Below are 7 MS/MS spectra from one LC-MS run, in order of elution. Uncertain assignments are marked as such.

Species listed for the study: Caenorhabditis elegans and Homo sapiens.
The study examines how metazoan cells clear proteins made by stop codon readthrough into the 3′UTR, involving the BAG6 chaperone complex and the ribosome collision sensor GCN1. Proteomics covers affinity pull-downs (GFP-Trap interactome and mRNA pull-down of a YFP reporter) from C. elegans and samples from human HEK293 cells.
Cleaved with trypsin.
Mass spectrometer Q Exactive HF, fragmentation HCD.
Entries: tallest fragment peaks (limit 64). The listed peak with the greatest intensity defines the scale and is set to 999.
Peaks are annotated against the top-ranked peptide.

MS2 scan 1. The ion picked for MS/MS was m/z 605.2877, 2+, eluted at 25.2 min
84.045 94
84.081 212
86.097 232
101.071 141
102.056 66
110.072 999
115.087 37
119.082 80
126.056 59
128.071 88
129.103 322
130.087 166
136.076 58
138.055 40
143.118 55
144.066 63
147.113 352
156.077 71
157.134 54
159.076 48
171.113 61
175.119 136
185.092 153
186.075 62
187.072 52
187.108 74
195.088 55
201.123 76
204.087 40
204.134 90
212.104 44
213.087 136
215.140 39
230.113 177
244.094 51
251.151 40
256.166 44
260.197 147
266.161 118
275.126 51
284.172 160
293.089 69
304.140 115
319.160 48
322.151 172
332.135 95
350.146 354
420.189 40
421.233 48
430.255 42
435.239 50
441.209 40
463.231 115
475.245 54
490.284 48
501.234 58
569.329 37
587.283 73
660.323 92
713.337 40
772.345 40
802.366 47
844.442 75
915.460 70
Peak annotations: no ion series assigned
Putative peptide: unknown

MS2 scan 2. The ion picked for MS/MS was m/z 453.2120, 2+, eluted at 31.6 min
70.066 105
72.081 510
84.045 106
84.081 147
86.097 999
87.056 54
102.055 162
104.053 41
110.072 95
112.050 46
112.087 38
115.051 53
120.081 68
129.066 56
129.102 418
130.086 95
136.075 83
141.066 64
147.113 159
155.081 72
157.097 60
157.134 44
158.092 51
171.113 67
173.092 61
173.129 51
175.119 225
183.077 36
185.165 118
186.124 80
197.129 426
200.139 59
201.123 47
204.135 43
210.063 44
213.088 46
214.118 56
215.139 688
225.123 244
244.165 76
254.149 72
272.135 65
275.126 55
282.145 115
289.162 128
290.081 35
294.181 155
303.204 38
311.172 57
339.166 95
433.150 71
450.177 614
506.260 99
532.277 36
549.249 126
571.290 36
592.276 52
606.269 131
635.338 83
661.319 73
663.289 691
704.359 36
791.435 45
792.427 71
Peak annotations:
- 175.119: y1
- 450.177: y3
- 549.249: y4
- 275.126: y4 2+
- 606.269: y5
- 663.289: y6
- 158.092: y1-NH3
- 272.135: y2-H2O
- 433.150: y3-NH3
- 225.123: b2-H2O
- 282.145: b3-H2O
- 339.166: b4-H2O
- 102.055: a1
- 215.139: a2
- 87.056: int GG-CO
- 115.051: int GG
- 129.102: int GV-CO
- 157.097: int GV
- 171.113: int LG
- 214.118: int GGV
- 72.081: imm V
- 84.045: imm E-H2O
- 86.097: imm L/I
- 112.087: imm R-NH3
Putative peptide: ELGGVC[+57.0215]N[+0.9840]R
P(correct): 99%
Molecular formula: C35H60N12O14S
Calculated monoisotopic mass: 904.4073 Da
Precursor mass error: +2.4 ppm
Share of listed intensity explained: 64%
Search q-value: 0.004
Protein's organism: Caenorhabditis elegans

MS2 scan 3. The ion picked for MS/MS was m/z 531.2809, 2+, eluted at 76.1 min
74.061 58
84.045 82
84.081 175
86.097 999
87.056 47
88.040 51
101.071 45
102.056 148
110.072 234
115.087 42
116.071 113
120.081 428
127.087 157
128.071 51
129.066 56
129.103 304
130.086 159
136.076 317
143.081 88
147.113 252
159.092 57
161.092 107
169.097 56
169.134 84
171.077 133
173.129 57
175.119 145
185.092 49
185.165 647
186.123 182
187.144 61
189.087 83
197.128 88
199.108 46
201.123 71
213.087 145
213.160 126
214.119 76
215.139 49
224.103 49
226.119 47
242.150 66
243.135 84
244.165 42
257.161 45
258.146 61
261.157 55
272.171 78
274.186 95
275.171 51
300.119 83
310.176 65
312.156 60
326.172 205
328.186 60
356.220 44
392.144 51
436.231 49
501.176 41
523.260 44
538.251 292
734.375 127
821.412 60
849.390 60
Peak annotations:
- 147.113: y1
- 310.176: y2
- 538.251: y4
- 734.375: y6
- 213.160: b2
- 328.186: b3
- 129.103: y1-H2O
- 130.086: y1-NH3
- 185.165: a2
- 312.156: int DPV
- 326.172: int IDP
- 392.144: int P[+15.9949]DY
- 84.081: imm K-NH3
- 86.097: imm L/I
- 88.040: imm D
- 136.076: imm Y
Putative peptide: VIDPVP[+15.9949]DYK
P(correct): 65%

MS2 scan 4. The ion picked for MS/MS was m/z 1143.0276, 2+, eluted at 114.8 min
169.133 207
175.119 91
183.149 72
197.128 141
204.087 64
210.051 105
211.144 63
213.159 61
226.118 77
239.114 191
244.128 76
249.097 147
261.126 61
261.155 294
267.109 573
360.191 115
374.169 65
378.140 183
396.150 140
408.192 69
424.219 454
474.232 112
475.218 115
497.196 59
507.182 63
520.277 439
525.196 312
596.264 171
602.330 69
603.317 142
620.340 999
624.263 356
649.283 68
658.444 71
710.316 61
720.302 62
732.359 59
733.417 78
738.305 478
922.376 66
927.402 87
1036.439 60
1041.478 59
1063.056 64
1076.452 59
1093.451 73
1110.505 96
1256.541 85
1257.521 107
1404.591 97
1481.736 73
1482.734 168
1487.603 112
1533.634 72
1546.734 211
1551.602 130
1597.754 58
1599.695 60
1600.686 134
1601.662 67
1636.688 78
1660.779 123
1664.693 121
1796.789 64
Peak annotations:
- 261.155: y2
- 424.219: y3
- 620.340: y5
- 733.417: y6
- 1546.734: y13
- 1660.779: y14
- 267.109: b2
- 396.150: b3
- 525.196: b4
- 624.263: b5
- 738.305: b6
- 922.376: b8
- 1257.521: b11
- 1404.591: b12
- 1551.602: b13
- 1664.693: b14
- 244.128: y2-NH3
- 603.317: y5-NH3
- 1482.734: y13-CH4SO
- 249.097: b2-H2O
- 378.140: b3-H2O
- 507.182: b4-H2O
- 720.302: b6-H2O
- 1487.603: b13-CH4SO
- 1600.686: b14-CH4SO
- 239.114: a2
- 497.196: a4
- 596.264: a5
- 1636.688: a14
- 169.133: int PV-CO
- 183.149: int IP-CO
- 197.128: int PV
- 211.144: int IP
- 261.126: int M[+15.9949]I
- 360.191: int PVY
- 474.232: int PVYN
Putative peptide: HEEEVNPSN[+0.9840]GYFM[+15.9949]IPVYNK as its M+1 isotope
P(correct): 90%
Molecular formula: C102H146N24O34S
Calculated monoisotopic mass: 2283.0154 Da
Share of listed intensity explained: 74%
Protein's organism: Caenorhabditis elegans

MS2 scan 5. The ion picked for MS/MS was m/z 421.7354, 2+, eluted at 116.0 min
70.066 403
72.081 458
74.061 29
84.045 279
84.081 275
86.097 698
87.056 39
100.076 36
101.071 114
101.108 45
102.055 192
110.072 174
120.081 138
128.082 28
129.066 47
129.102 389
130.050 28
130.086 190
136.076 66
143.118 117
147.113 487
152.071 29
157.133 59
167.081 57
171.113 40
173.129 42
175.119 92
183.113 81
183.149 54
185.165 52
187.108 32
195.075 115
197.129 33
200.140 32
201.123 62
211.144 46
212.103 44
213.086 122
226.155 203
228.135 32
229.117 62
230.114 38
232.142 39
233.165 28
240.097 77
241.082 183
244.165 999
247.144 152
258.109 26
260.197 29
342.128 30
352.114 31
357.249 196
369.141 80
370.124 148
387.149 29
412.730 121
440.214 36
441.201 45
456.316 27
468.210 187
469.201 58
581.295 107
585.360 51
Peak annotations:
- 147.113: y1
- 244.165: y2
- 357.249: y3
- 456.316: y4
- 585.360: y5
- 258.109: b2
- 387.149: b3
- 129.102: y1-H2O
- 130.086: y1-NH3
- 226.155: y2-H2O
- 240.097: b2-H2O
- 241.082: b2-NH3
- 369.141: b3-H2O
- 370.124: b3-NH3
- 468.210: b4-H2O
- 581.295: b5-H2O
- 101.071: a1
- 230.114: a2
- 412.730: parent-H2O 2+
- 183.149: int LP-CO
- 201.123: int EV-CO
- 211.144: int LP
- 229.117: int EV
- 70.066: imm P
- 72.081: imm V
- 84.045: imm E-H2O
- 84.081: imm K-NH3
- 86.097: imm L/I
- 101.108: imm K
- 102.055: imm E
Putative peptide: QEEVLPK
P(correct): 98%
Molecular formula: C37H63N9O13
Calculated monoisotopic mass: 841.4545 Da
Precursor mass error: +2.0 ppm
Share of listed intensity explained: 76%
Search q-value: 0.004

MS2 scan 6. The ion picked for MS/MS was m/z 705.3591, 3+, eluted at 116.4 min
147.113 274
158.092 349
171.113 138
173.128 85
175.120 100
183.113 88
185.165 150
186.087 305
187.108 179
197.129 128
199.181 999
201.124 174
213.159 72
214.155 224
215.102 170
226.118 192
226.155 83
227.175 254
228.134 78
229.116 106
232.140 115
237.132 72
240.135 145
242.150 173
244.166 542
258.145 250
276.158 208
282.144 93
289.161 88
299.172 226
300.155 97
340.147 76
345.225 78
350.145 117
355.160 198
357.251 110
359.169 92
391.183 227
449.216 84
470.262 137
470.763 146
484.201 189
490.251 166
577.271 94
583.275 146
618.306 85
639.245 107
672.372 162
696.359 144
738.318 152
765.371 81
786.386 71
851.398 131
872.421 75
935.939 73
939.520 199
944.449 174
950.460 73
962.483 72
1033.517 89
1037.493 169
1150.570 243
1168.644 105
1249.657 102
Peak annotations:
- 147.113: y1
- 276.158: y2
- 391.183: y3
- 490.251: y4
- 618.306: y5
- 765.371: y6
- 950.460: y8
- 1037.493: y9
- 1150.570: y10
- 1249.657: y11
- 786.386: y14 2+
- 872.421: y16 2+
- 944.449: y18 2+
- 227.175: b2
- 258.145: y2-H2O
- 935.939: y18-NH3 2+
- 583.275: b7-NH3
- 199.181: a2
Putative peptide: LLGSGN[+0.9840]GQHVLSNAFQVDEK
P(correct): 98%
Molecular formula: C91H144N26O32
Calculated monoisotopic mass: 2113.0440 Da
Precursor mass error: +5.4 ppm
Share of listed intensity explained: 36%
Protein's organism: Caenorhabditis elegans

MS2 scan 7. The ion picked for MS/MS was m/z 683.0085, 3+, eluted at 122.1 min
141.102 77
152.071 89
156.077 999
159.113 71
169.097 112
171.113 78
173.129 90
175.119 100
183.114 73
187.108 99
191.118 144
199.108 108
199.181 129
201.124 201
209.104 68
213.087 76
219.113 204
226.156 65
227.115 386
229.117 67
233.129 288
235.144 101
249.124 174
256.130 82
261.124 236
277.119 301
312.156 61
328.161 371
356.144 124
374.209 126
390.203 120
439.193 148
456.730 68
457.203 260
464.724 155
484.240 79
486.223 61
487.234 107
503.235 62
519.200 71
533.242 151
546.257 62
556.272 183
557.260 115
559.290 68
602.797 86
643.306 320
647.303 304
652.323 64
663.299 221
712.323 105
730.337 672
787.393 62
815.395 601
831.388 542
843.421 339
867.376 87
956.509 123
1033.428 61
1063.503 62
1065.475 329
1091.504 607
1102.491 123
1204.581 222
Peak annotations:
- 156.077: y1
- 227.115: y2
- 328.161: y3
- 457.203: y4
- 556.272: y5
- 643.306: y6
- 730.337: y7
- 843.421: y8
- 956.509: y9
- 652.323: y12 2+
- 226.156: b2
- 484.240: b4
- 647.303: b5
- 815.395: b7
- 464.724: b8 2+
- 1091.504: b9
- 546.257: b9 2+
- 1204.581: b10
- 602.797: b10 2+
- 209.104: y2-H2O
- 439.193: y4-H2O
- 712.323: y7-H2O
- 169.097: b3-H2O 2+
- 787.393: b14-NH3 2+
- 1063.503: a9
- 159.113: int SV-CO
- 173.129: int LS-CO
- 183.114: int LS-H2O
- 187.108: int SV
- 201.124: int LS
- 229.117: int VE
- 233.129: int YP-CO
- 249.124: int P[+15.9949]Y-CO
- 261.124: int YP
- 277.119: int P[+15.9949]Y
- 356.144: int PEE
- 390.203: int P[+15.9949]YL
Putative peptide: KPEEYPAP[+15.9949]YLLSSVETAH
P(correct): 45%
Other contenders: KPEEYP[+15.9949]APYLLSSVETAH (confidence 25%)